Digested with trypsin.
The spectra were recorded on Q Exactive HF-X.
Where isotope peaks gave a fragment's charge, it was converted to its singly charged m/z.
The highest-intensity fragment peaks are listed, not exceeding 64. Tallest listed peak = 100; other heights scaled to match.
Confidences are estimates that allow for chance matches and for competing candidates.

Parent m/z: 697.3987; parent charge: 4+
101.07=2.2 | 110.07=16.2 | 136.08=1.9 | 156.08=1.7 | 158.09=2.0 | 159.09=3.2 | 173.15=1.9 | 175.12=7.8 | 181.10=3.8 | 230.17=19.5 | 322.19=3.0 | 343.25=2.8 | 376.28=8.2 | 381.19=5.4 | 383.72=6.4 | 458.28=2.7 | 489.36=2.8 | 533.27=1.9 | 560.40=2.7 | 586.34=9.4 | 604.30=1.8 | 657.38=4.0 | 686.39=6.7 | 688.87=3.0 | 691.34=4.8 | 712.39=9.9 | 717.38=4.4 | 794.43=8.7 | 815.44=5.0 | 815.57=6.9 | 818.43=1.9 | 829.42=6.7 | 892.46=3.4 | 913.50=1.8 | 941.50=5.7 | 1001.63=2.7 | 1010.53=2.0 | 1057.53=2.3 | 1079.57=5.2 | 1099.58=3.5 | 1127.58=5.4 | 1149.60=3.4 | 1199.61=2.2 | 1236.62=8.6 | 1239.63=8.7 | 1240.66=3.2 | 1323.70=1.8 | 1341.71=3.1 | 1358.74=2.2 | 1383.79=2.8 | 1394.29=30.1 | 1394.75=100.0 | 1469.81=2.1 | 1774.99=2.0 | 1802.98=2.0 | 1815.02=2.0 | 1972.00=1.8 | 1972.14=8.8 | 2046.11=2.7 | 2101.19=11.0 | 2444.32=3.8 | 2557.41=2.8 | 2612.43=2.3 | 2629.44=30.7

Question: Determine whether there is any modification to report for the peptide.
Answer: Yes. Modification entry: a TMT 6/10/11-plex tag on the N-terminus, a TMT 6/10/11-plex tag on K8, carbamidomethylation on C10 and a TMT 6/10/11-plex tag on K18.

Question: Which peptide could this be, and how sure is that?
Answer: (tmt)-IVEDEPNK(tmt)IC(cam)EADRVAIK(tmt), high, 99%

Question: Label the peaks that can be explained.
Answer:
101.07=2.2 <unassigned> | 110.07=16.2 <unassigned> | 136.08=1.9 <unassigned> | 156.08=1.7 <unassigned> | 158.09=2.0 <unassigned> | 159.09=3.2 <unassigned> | 173.15=1.9 <unassigned> | 175.12=7.8 <unassigned> | 181.10=3.8 <unassigned> | 230.17=19.5 <intact tag> | 322.19=3.0 <unassigned> | 343.25=2.8 <b1> | 376.28=8.2 <y1> | 381.19=5.4 <unassigned> | 383.72=6.4 <unassigned> | 458.28=2.7 <unassigned> | 489.36=2.8 <y2> | 533.27=1.9 <unassigned> | 560.40=2.7 <y3> | 586.34=9.4 <unassigned> | 604.30=1.8 <unassigned> | 657.38=4.0 <unassigned> | 686.39=6.7 <b4> | 688.87=3.0 <unassigned> | 691.34=4.8 <unassigned> | 712.39=9.9 <unassigned> | 717.38=4.4 <unassigned> | 794.43=8.7 <unassigned> | 815.44=5.0 <b5> | 815.57=6.9 <y5> | 818.43=1.9 <unassigned> | 829.42=6.7 <unassigned> | 892.46=3.4 <unassigned> | 913.50=1.8 <unassigned> | 941.50=5.7 <unassigned> | 1001.63=2.7 <y7> | 1010.53=2.0 <unassigned> | 1057.53=2.3 <unassigned> | 1079.57=5.2 <unassigned> | 1099.58=3.5 <unassigned> | 1127.58=5.4 <unassigned> | 1149.60=3.4 <b16(2+)> | 1199.61=2.2 <unassigned> | 1236.62=8.6 <unassigned> | 1239.63=8.7 <unassigned> | 1240.66=3.2 <unassigned> | 1323.70=1.8 <unassigned> | 1341.71=3.1 <unassigned> | 1358.74=2.2 <unassigned> | 1383.79=2.8 <b8> | 1394.29=30.1 <unassigned> | 1394.75=100.0 <unassigned> | 1469.81=2.1 <unassigned> | 1774.99=2.0 <unassigned> | 1802.98=2.0 <unassigned> | 1815.02=2.0 <unassigned> | 1972.00=1.8 <b13> | 1972.14=8.8 <y13> | 2046.11=2.7 <unassigned> | 2101.19=11.0 <y14> | 2444.32=3.8 <y17> | 2557.41=2.8 <unassigned> | 2612.43=2.3 <unassigned> | 2629.44=30.7 <unassigned>